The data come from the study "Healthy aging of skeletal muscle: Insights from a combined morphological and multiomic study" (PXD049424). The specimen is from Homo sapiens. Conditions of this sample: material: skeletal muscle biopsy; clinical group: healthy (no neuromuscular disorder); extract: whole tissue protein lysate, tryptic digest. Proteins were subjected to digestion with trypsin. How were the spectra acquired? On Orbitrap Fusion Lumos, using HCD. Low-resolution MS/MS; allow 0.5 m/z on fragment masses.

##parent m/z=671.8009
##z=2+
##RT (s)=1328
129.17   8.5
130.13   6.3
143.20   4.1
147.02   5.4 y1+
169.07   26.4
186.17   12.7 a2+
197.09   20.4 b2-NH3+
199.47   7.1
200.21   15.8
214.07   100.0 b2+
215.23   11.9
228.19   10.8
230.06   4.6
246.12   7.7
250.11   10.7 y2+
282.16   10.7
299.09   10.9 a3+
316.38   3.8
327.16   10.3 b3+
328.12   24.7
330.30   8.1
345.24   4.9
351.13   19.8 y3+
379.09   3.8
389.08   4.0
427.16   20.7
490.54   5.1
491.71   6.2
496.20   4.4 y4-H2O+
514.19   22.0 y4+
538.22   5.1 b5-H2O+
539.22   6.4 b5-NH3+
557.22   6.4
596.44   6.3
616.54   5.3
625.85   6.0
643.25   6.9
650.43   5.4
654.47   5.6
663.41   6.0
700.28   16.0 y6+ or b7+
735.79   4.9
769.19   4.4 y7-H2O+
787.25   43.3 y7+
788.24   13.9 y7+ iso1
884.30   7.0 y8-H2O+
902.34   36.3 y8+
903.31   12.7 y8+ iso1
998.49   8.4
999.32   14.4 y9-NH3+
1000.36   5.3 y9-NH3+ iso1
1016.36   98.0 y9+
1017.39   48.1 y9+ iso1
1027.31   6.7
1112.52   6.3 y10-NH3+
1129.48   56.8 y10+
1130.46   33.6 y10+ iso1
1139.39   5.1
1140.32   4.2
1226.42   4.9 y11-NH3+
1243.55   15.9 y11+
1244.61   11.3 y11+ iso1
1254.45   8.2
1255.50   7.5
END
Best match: VNINDSGEYTCK
How sure: firm, 99%
Lower-ranked matches: none
Mods: none; Elemental formula: C55H87N15O22S; Precursor mass error: +0.1 ppm; Intensity explained: 70%; Bonds covered: 9 of 11; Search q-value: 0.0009; Organism: Homo sapiens; Observed mass: 1341.587 Da